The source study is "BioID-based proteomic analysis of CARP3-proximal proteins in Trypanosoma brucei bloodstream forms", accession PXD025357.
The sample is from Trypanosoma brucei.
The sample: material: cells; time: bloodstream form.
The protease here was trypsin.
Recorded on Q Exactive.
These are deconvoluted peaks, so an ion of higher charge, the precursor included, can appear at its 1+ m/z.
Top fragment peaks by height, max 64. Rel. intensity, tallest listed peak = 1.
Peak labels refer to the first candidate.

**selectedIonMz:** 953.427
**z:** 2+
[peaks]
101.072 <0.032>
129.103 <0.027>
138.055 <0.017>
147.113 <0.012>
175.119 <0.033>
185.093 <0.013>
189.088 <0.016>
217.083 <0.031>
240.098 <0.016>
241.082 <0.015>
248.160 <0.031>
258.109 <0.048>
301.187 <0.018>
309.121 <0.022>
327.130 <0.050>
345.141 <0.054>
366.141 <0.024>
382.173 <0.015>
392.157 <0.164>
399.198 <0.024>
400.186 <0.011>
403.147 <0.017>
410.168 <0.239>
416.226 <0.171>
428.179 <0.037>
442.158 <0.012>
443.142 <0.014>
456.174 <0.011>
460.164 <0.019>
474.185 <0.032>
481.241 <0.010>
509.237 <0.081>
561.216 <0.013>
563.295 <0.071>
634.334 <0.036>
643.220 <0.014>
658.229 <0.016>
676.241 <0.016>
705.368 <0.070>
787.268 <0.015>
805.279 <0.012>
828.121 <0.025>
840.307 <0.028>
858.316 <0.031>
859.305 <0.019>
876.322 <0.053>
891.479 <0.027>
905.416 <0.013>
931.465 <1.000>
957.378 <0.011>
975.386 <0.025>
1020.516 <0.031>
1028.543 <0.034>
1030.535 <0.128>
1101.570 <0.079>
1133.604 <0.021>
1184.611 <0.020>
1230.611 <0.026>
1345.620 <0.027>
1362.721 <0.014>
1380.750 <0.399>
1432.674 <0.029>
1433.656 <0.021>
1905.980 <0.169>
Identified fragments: Imm-Q (101.072), y1 (175.119), a2 (189.088), b2 (217.083), int(EQ-H2O) (240.098), int(EQ) (258.109), b3-H2O (327.130), b3 (345.141), y4-NH3 (399.198), int(SDEA) (403.147), y4 (416.226), b4-H2O (456.174), b4 (474.185), b5 (561.216), y5 (563.295), y6 (634.334), b6-H2O (658.229), b6 (676.241), y7 (705.368), b7-H2O (787.268), b7 (805.279), b8-H2O (858.316), b8 (876.322), y9 (931.465), b9-H2O (957.378), b9 (975.386), y10 (1030.535), y11 (1101.570), y12 (1230.611), y14 (1432.674)
Sequence: SEQESDEAVPEAAFPGSR
Certainty: 99%
Chemical formula: C79H120N22O33 | Theoretical neutral mass: 1904.8388 Da | Matched intensity: 57% | Backbone bonds with an ion: 13 of 17 | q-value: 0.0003 | From protein: ATP-dependent DEAD/H RNA helicase, putative (Tb03.48O8.220, Q582X2) | Order taken from the database: S1-E2, P10-E11, P15-S17